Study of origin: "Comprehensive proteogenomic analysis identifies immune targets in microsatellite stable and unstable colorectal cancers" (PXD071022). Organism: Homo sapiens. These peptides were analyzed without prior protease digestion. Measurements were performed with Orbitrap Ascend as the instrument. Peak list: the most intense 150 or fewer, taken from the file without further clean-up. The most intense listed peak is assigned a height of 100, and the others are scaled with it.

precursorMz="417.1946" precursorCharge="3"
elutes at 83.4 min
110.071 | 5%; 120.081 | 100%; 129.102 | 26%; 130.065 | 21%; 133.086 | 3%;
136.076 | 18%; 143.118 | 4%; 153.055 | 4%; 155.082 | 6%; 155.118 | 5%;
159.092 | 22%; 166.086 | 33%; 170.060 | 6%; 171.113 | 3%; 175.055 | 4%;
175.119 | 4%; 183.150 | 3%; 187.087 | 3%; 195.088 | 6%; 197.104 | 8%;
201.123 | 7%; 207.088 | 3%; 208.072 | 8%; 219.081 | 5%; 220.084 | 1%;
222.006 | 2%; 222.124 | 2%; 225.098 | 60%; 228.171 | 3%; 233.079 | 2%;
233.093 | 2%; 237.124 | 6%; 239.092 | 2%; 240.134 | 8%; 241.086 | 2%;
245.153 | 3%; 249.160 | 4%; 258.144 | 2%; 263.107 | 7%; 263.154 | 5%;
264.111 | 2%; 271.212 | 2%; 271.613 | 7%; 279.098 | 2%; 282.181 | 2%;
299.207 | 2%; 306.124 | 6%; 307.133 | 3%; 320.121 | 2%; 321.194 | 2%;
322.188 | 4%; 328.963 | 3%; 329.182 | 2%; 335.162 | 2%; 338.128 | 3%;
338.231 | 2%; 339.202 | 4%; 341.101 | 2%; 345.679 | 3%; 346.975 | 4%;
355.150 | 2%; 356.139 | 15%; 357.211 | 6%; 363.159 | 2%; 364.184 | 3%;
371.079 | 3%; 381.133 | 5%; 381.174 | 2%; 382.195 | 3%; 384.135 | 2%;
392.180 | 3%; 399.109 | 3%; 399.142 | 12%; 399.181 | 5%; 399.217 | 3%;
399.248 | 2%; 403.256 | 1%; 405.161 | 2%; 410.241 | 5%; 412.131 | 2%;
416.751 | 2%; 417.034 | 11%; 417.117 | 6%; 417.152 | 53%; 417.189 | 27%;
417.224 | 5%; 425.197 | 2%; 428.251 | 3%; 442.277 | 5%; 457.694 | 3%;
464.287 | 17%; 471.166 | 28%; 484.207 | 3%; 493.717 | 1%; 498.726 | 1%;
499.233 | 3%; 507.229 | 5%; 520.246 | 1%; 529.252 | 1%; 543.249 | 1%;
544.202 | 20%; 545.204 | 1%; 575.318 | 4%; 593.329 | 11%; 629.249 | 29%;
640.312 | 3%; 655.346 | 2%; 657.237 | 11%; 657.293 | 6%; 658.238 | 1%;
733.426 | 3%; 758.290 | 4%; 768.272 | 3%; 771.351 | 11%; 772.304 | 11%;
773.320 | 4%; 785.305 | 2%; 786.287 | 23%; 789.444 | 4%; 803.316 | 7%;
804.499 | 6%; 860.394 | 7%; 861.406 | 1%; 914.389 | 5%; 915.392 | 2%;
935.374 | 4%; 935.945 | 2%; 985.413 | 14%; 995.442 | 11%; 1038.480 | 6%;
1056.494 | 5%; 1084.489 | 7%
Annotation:
y1	166.086
y2	237.124
y4	464.287
y5	593.329
b2	225.098
b3	356.139
b4	471.166
b6	786.287
b7	914.389
b7^2	457.694
b8^2	507.229
b9	1084.489
y5-18	575.318
b2-18	207.088
b3-18	338.128
b5-18^2	320.121
b6-18	768.272
b8-18	995.442
a2	197.104
a6	758.290
a9	1056.494
internal VA-28	143.118
internal VA	171.113
internal KV	228.171
internal EK-18	240.134
internal EK	258.144
internal KVA	299.207
internal EKV-18	339.202
internal EKV	357.211
internal HMD	384.135
internal EKVA	428.251
imm H	110.071
imm F	120.081
imm W	159.092
b7+i	915.392
Sequence: SHMDWEKVAF - 99%
Formula: C57H80N14O16S | Calculated mass: 1248.5597 Da | Precursor error: +1.8 ppm | Bond coverage: 8 of 9 | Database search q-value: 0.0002 | Species: Homo sapiens | Precursor neutral mass: 1248.562 Da | Order taken from the database: S1-H2